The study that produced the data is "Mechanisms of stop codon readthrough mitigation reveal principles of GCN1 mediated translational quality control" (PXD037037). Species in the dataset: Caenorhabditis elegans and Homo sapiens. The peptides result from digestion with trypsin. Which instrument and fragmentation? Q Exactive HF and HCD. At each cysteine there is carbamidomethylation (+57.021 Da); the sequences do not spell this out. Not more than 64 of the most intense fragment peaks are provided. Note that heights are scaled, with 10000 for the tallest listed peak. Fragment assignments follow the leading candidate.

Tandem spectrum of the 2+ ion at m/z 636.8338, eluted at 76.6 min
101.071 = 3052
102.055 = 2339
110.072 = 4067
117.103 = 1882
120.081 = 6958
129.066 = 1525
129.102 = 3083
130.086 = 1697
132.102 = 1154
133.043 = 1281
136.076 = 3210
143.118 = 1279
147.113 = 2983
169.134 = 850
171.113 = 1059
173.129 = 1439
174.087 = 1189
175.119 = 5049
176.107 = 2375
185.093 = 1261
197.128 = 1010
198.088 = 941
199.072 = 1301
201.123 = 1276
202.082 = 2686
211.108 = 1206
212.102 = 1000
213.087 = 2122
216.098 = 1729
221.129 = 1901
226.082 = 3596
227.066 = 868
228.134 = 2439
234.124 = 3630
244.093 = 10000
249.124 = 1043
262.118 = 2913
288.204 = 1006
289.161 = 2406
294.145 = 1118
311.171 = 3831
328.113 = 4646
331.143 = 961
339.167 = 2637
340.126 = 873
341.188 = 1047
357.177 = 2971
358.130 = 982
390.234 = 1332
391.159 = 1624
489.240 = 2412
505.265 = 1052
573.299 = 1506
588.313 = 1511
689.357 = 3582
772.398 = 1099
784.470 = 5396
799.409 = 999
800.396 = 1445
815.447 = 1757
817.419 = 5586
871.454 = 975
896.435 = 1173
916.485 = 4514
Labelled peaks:
| m/z | ion |
|---|---|
| 244.093 | b2 |
| 817.419 | y7 |
| 175.119 | y1 |
| 916.485 | y8 |
| 226.082 | b2-H2O |
| 689.357 | y6 |
| 101.071 | Q immonium |
| 357.177 | b3 |
| 339.167 | b3-H2O |
| 489.240 | y4 |
| 289.161 | y2 |
| 102.055 | a1 |
| 216.098 | a2 |
| 588.313 | y5 |
| 800.396 | y7-NH3 |
| 799.409 | y7-H2O |
| 227.066 | b2-NH3 |
Best hit: ENIVQTVAENR - 99%
Modifications: none
Chemical formula: C52H89N17O20
Calculated mass: 1271.6470 Da
Precursor mass error: +4.8 ppm
Bonds covered: 8 of 10
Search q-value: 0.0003
Source protein: ATP-dependent RNA helicase A (rha-1, Q22307)
Residues: 388-398
Taxon: Caenorhabditis elegans
Order not shown by the fragments: E1-N2, A8-E9